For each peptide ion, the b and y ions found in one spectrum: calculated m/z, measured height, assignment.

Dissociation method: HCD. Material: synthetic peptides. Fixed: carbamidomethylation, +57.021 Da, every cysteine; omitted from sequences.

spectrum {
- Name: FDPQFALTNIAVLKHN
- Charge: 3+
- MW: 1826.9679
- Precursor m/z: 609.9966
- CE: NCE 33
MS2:
* 681.404	100% (y(6))
* 270.120	76% (y(2))
* 610.367	66% (y(5))
* 670.888	51% (y(12) 2+)
* 511.299	49% (y(4))
* 783.444	48% (y(14) 2+)
* 263.103	38% (b(2))
* 398.215	34% (y(3))
* 597.354	22% (y(11) 2+)
* 1009.579	22% (y(9))
* 561.835	17% (y(10) 2+)
* 341.206	16% (y(6) 2+)
* 505.293	16% (y(9) 2+)
* 908.531	15% (y(8))
* 133.061	14% (y(1))
* 734.917	14% (y(13) 2+)
* 794.488	14% (y(7))
* 1122.663	11% (y(10))
* 1340.769	11% (y(12))
* 397.748	10% (y(7) 2+)
* 1193.700	10% (y(11))
* 305.687	8% (y(5) 2+)
* 488.214	8% (b(4))
* 706.320	7% (b(6))
* 635.282	5% (b(5))
* 454.769	4% (y(8) 2+)
* 819.404	3% (b(7))
}

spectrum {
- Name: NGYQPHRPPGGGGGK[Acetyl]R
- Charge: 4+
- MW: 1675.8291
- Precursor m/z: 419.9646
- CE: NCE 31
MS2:
* 607.829	100% (y(12) 2+)
* 559.302	51% (y(11) 2+)
* 405.555	43% (y(12) 3+)
* 490.773	33% (y(10) 2+)
* 373.204	24% (y(11) 3+)
* 402.246	19% (y(3))
* 230.137	18% (y(4) 2+)
* 412.722	18% (y(9) 2+)
* 459.267	18% (y(4))
* 175.119	15% (y(1))
* 345.224	15% (y(2))
* 201.627	13% (y(3) 2+)
* 824.437	12% (y(9))
* 671.858	10% (y(13) 2+)
* 258.648	7% (y(5) 2+)
* 516.289	4% (y(5))
* 573.310	4% (y(6))
* 630.332	4% (y(7))
* 727.385	3% (y(8))
* 173.116	2% (y(2) 2+)
}

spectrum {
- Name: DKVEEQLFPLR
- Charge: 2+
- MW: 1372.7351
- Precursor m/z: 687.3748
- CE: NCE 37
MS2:
* 1031.552	100% (y(8))
* 1130.620	58% (y(9))
* 385.256	57% (y(3))
* 175.119	52% (y(1))
* 244.129	51% (b(2))
* 902.509	47% (y(7))
* 532.324	40% (y(4))
* 343.198	39% (b(3))
* 773.467	35% (y(6))
* 645.408	31% (y(5))
* 472.240	9% (b(4))
* 629.861	6% (y(10) 2+)
* 288.203	4% (y(2))
* 601.283	3% (b(5))
* 729.341	3% (b(6))
* 842.425	3% (b(7))
* 600.319	2% (b(10) 2+)
* 989.494	1% (b(8))
}

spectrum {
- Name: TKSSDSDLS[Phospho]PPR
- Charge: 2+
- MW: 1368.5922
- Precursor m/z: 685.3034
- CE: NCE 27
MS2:
* 369.224	100% (y(3))
* 1140.457	67% (y(10))
* 230.150	65% (b(2))
* 519.241	28% (b(5))
* 317.182	18% (b(3))
* 851.366	12% (y(7))
* 649.307	11% (y(5))
* 721.300	10% (b(7))
* 1053.425	10% (y(9))
* 175.119	7% (y(1))
* 634.780	7% (y(11) 2+)
* 536.223	6% (y(4))
* 966.393	6% (y(8))
}

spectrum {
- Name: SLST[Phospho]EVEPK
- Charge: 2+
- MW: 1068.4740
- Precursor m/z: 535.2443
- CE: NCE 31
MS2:
* 244.166	100% (y(2))
* 201.123	65% (b(2))
* 869.365	43% (y(7))
* 472.277	22% (y(4))
* 147.113	18% (y(1))
* 601.319	18% (y(5))
* 373.208	16% (y(3))
* 288.155	10% (b(3))
* 491.728	4% (y(8) 2+)
}

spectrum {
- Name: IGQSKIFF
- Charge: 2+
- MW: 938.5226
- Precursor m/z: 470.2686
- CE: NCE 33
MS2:
* 514.298	100% (b(5))
* 166.086	54% (y(1))
* 826.446	49% (y(7))
* 641.366	31% (y(5))
* 171.113	30% (b(2))
* 313.155	24% (y(2))
* 627.382	22% (b(6))
* 299.171	14% (b(3))
* 554.334	13% (y(4))
* 774.451	10% (b(7))
* 386.203	7% (b(4))
* 769.424	7% (y(6))
}

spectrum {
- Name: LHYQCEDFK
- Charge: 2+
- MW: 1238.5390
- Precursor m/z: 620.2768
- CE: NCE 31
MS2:
* 251.150	100% (b(2))
* 989.403	86% (y(7))
* 563.735	67% (y(8) 2+)
* 294.181	55% (y(2))
* 414.214	23% (b(3))
* 946.372	19% (b(7))
* 147.113	16% (y(1))
* 698.281	16% (y(5))
* 826.340	15% (y(6))
* 409.208	8% (y(3))
* 538.251	6% (y(4))
* 542.272	5% (b(4))
* 831.345	3% (b(6))
* 702.303	2% (b(5))
* 1093.441	2% (b(8))
* 1126.462	2% (y(8))
}

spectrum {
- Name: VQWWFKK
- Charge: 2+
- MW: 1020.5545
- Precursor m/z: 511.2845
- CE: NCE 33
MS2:
* 794.435	100% (y(5))
* 228.134	50% (b(2))
* 422.276	35% (y(3))
* 608.355	31% (y(4))
* 275.208	26% (y(2))
* 147.113	21% (y(1))
* 922.493	17% (y(6))
* 461.750	8% (y(6) 2+)
* 414.214	7% (b(3))
* 397.721	2% (y(5) 2+)
* 600.293	2% (b(4))
* 747.361	1% (b(5))
}

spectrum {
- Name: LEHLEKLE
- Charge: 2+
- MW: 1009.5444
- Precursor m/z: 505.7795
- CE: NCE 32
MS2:
* 384.716	100% (y(6) 2+)
* 380.193	43% (b(3))
* 148.060	29% (y(1))
* 768.425	23% (y(6))
* 631.366	22% (y(5))
* 518.282	17% (y(4))
* 622.320	16% (b(5))
* 449.237	15% (y(7) 2+)
* 750.414	15% (b(6))
* 493.277	13% (b(4))
* 243.134	12% (b(2))
* 261.145	12% (y(2))
* 375.711	10% (b(6) 2+)
* 389.239	9% (y(3))
* 432.253	7% (b(7) 2+)
* 863.499	4% (b(7))
* 897.468	3% (y(7))
}